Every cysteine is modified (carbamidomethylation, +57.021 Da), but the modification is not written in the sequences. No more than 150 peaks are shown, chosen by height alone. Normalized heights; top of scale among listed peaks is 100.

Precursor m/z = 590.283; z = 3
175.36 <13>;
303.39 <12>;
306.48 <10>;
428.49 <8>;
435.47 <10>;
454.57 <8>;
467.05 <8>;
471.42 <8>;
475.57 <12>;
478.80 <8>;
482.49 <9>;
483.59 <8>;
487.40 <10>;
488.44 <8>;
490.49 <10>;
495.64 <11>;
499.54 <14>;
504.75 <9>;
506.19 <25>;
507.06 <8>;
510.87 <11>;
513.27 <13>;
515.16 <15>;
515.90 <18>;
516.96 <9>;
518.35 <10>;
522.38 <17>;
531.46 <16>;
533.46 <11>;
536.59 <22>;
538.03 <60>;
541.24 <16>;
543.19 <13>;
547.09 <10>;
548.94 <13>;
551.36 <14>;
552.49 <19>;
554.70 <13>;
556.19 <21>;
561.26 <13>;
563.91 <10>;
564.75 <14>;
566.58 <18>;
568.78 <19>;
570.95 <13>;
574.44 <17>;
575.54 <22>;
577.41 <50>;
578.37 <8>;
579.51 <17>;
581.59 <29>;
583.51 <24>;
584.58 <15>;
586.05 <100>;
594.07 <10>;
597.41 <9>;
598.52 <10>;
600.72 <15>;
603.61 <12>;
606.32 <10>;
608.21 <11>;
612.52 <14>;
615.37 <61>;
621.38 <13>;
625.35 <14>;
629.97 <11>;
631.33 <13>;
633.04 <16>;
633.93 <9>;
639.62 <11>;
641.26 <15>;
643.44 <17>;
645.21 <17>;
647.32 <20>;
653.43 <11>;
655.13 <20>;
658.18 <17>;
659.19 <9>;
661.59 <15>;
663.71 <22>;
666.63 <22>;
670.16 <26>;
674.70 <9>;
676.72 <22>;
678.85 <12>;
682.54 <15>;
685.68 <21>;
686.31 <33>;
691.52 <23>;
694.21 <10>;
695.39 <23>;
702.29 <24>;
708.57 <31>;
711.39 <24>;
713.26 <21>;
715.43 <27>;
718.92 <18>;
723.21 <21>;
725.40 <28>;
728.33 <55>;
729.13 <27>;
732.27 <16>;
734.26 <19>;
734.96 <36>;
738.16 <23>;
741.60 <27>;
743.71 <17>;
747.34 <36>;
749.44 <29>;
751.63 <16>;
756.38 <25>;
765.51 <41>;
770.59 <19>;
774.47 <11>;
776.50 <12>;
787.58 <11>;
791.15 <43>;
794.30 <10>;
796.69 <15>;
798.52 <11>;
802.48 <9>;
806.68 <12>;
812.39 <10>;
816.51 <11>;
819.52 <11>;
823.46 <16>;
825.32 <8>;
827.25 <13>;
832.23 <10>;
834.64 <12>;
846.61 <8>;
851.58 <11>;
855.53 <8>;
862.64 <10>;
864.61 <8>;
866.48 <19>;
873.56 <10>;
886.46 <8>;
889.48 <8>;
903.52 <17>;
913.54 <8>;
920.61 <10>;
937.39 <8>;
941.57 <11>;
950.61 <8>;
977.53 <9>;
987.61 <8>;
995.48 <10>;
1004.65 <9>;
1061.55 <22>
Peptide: STIQRSTETGMAAEMR, high
Mods: none | Chemical formula: C69H121N23O27S2 | Calculated mass: 1767.8244 Da | Share of listed intensity explained: 12% | Backbone bonds with an ion: 8 of 15 | Taxon: Pogona vitticeps | Observed mass: 1767.827 Da
Fragment ions:
175.36 → y_1
531.46 → b_10++
548.94 → y_10++
577.41 → y_5
578.37 → y_5 isotope
708.57 → y_6
765.51 → y_7
774.47 → b_7
791.15 → y_14++
866.48 → y_8
903.52 → b_8
995.48 → y_9
1004.65 → b_9
1061.55 → b_10

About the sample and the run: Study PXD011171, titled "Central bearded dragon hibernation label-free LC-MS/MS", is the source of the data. Sampled organism(s): Pogona vitticeps. The proteins had been digested by trypsin. The instrument used was Orbitrap Fusion Lumos. Fragment masses are of low resolution, good to about 0.5 m/z.